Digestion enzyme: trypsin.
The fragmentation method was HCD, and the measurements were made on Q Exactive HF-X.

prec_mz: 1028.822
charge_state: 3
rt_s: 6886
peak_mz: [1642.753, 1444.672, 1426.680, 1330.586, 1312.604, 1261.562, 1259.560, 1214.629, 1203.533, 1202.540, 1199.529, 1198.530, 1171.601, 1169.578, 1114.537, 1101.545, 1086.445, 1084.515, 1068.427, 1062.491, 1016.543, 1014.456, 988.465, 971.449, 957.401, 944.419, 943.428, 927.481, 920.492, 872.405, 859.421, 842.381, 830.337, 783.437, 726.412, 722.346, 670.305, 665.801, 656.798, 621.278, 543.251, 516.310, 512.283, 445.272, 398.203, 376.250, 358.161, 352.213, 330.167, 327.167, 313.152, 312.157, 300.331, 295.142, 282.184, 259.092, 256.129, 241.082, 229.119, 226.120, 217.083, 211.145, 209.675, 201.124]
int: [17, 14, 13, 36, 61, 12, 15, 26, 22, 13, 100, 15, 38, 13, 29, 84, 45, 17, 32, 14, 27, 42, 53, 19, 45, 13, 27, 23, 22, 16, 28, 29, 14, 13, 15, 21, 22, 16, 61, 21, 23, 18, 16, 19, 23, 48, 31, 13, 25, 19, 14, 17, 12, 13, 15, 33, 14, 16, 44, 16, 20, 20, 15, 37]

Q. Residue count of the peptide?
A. The peptide is 28 residues long.

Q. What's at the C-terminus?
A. K, that is, lysine.

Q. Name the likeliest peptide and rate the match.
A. VEEPSQC(cam)LASGTAISELIIEDNNAS(ph)PQK(+4) - high, 99%

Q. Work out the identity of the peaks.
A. 1199.529 -> y10+; 1101.545 -> y10-H3PO4+; 1312.604 -> y11+; 988.465 -> y9-H3PO4+; 376.250 -> y3+; 957.401 -> y8+; 1086.445 -> y9+; 229.119 -> b2+; 1014.456 -> b9+; 201.124 -> a2+; 1330.586 -> b13+; 259.092 -> internal EE; 1068.427 -> y9-H2O+; 358.161 -> b3+; 842.381 -> y7+; 859.421 -> y8-H3PO4+; 943.428 -> b8+; 1214.629 -> y11-H3PO4+; 330.167 -> a3+; 543.251 -> y4+; 670.305 -> b6+; 217.083 -> internal SE; 445.272 -> y4-H3PO4+; 516.310 -> y5-H3PO4+; 241.082 -> internal EE-H2O; 226.120 -> internal PQ; 1259.560 -> b12+; 313.152 -> internal PSQ; 830.337 -> b7+; 295.142 -> internal PSQ-H2O

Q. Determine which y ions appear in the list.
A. y3, y4, y7, y8, y9, y10 and y11.

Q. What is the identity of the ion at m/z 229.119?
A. m/z 229.119 is due to b2+, that is, the first 2 residues (VE), charge 1+.

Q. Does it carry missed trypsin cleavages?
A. Zero missed sites.

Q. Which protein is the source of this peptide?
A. Telomere-associated protein RIF1 (RIF1, Q5UIP0), residues 2120 to 2147.